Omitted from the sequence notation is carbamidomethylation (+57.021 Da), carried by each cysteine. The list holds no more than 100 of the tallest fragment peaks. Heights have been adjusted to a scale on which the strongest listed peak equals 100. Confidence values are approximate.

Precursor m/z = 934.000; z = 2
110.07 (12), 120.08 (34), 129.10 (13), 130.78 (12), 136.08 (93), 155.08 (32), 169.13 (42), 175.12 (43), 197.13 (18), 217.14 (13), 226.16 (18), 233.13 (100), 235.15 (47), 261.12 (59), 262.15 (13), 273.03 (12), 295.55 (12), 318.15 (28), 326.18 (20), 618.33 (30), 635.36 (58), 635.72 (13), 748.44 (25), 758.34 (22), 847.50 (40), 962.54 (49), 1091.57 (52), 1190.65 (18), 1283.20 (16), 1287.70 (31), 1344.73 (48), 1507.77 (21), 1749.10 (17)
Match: YVPYGPVEDVLPYLSR (firm)
Formula: C89H131N19O25
Calculated monoisotopic mass: 1865.9564 Da
What each peak is:
| m/z | ion |
|---|---|
| 136.08 | imm. Y |
| 155.08 | internal-GP |
| 169.13 | internal-VP-CO |
| 175.12 | y1 |
| 197.13 | internal-VP |
| 233.13 | internal-PY-CO |
| 235.15 | a2 |
| 261.12 | internal-PY |
| 262.15 | y2 |
| 318.15 | internal-PYG |
| 618.33 | y5-NH3 |
| 635.36 | y5 |
| 748.44 | y6 |
| 847.50 | y7 |
| 962.54 | y8 |
| 1091.57 | y9 |
| 1190.65 | y10 |
| 1287.70 | y11 |
| 1344.73 | y12 |
| 1507.77 | y13 |

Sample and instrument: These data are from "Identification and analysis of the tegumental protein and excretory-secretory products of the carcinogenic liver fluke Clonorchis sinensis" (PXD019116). Species listed for the study: Rattus norvegicus and Clonorchis sinensis. Proteome characterisation of adult Clonorchis sinensis liver flukes, a carcinogenic parasite, to find excretory-secretory products, tegument proteins and outer surface proteins. Three fractions were each analysed once: 6-h culture supernatant, sequentially extracted tegument, and surface-biotinylated proteins purified by streptavidin. The sample: time: adult stage. Enzyme: trypsin. Run on LTQ Orbitrap Elite.